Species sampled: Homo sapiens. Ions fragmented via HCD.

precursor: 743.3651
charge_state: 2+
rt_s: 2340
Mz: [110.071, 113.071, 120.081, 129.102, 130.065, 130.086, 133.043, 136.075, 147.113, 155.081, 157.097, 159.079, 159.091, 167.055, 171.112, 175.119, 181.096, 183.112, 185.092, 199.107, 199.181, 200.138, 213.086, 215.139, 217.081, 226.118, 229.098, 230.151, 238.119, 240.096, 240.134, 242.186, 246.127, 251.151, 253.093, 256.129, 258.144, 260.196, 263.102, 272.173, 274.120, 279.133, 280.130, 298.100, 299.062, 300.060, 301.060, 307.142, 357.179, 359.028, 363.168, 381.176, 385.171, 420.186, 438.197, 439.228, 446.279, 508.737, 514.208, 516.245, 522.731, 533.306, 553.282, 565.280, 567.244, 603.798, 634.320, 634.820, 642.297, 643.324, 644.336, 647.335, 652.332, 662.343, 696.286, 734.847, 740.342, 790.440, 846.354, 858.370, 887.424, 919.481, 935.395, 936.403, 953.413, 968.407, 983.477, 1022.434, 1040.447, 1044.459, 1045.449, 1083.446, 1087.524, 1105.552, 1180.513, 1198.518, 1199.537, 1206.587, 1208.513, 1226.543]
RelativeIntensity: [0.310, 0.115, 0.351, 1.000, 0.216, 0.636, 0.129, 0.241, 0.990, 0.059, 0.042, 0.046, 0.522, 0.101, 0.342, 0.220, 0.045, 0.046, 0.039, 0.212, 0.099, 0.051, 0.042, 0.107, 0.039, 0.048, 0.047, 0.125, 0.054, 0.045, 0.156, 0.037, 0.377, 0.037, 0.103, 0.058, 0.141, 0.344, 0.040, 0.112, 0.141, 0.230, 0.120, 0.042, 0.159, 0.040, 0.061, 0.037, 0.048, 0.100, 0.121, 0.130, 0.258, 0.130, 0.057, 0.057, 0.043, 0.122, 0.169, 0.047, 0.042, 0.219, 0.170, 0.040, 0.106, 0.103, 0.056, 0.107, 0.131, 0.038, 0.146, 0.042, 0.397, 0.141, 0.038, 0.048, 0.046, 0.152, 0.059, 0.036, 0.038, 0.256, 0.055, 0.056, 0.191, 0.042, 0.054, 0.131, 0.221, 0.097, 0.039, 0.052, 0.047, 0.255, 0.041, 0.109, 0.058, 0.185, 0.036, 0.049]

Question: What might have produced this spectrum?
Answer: [-17.0265]-QAPTGEEKESWIK
Est. probability: 99%
Next best: none close

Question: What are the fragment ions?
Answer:
y1-H2O: 129.102
y1-NH3: 130.086
y1: 147.113
a2: 155.081
imm(W): 159.091
internal PT-CO: 171.112
internal PT-H2O: 181.096
internal PT: 199.107
internal ES: 217.081
internal EK-CO: 230.151
internal PTG-H2O: 238.119
internal EK-H2O: 240.134
y2-H2O: 242.186
internal PTG: 256.129
internal EK: 258.144
y2: 260.196
b3-NH3: 263.102
internal SW: 274.120
b3: 280.130
b4-H2O: 363.168
b4: 381.176
internal PTGE: 385.171
b5-H2O: 420.186
b5: 438.197
y3: 446.279
internal ESWI: 516.245
y4: 533.306
y9++: 553.282
b6: 567.244
y10++: 603.798
y11-H2O++: 643.324
y5-H2O: 644.336
y11++: 652.332
y5: 662.343
b7: 696.286
precursor-NH3++: 734.847
y6: 790.440
y7: 919.481
b9-H2O: 935.395
b9-NH3: 936.403
b9: 953.413
b10-H2O: 1022.434
b10: 1040.447
y9-H2O: 1087.524
y9: 1105.552
y10: 1206.587
b11-H2O: 1208.513
b11: 1226.543

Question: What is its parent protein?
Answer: Pleckstrin homology domain-containing family O member 2 (PLEKHO2, Q8TD55), residues 100 to 112.